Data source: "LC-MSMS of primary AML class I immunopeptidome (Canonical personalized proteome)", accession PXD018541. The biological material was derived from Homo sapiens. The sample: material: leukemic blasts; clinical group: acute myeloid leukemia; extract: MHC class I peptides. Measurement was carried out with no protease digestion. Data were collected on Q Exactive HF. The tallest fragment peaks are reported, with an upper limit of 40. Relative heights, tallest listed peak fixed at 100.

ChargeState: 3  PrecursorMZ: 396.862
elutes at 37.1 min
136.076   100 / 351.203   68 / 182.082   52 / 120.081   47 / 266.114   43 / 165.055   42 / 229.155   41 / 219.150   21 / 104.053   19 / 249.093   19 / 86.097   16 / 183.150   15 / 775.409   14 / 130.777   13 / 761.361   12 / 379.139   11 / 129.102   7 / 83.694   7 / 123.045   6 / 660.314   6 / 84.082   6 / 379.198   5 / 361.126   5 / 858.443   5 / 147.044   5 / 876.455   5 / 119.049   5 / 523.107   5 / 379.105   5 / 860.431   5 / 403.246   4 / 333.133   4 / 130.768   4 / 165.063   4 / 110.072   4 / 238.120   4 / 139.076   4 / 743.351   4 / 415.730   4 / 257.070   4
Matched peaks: 182.08 is y1, 403.25 is b3, 775.41 is b6, 379.20 is b6-H2O^2+, 219.15 is a2, 84.08 is imm. K-NH3, 104.05 is imm. M, 120.08 is imm. F, 136.08 is imm. Y
Peptide call: FVRKEDMTY
Posterior probability: 0.90
Modified residues: none
Chemical formula: C53H81N13O16S
Monoisotopic mass: 1187.5645 Da
Intensity explained: 41%
Backbone bonds with an ion: 3 of 8
Species: Homo sapiens